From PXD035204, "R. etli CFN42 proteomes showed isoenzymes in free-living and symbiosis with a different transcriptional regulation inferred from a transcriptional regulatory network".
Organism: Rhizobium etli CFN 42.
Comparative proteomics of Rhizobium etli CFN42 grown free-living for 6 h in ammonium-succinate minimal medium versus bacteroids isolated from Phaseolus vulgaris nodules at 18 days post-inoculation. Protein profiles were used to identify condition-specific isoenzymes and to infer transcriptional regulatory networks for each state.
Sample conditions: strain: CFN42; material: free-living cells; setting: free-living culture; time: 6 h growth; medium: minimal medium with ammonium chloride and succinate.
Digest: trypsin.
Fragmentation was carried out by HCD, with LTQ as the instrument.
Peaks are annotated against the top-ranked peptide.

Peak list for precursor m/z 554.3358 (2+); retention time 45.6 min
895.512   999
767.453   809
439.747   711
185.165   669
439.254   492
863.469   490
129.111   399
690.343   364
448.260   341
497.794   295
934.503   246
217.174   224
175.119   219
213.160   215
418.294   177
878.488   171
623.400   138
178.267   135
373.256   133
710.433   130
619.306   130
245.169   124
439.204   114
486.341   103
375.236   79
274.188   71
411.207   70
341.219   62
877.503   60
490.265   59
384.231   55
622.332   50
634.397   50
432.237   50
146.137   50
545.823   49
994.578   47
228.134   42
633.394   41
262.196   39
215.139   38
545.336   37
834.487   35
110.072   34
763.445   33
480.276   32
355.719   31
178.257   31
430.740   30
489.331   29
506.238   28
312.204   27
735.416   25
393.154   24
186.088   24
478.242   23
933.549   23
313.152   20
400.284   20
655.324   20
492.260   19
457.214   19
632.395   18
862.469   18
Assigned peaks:
110.072	immonium H
175.119	y1
185.165	a2
186.088	int(QG)
213.160	b2
228.134	int(VQ)
274.188	y2
312.204	y5²⁺
341.219	b3
355.719	y6²⁺
373.256	y3
384.231	y7²⁺
439.254	y8-H2O²⁺
439.747	y8-NH3²⁺
448.260	y8²⁺
486.341	y4
497.794	y9²⁺
545.336	precursor-H2O²⁺
545.823	precursor-NH3²⁺
622.332	b6
623.400	y5
710.433	y6
735.416	b7
767.453	y7
834.487	b8
877.503	y8-H2O
878.488	y8-NH3
895.512	y8
933.549	b9
994.578	y9
Candidates, best first:
* LVQGSHIVVR | 99%
Modifications: none; Formula: C49H86N16O13; Precursor error: +0.9 ppm; Explained intensity: 65%; Backbone bonds with an ion: 9 of 9; Protein: Glycerol-3-phosphate dehydrogenase (glpD, Q2K1U6); Neutral mass: 1106.657 Da; Stretches of unproven order: none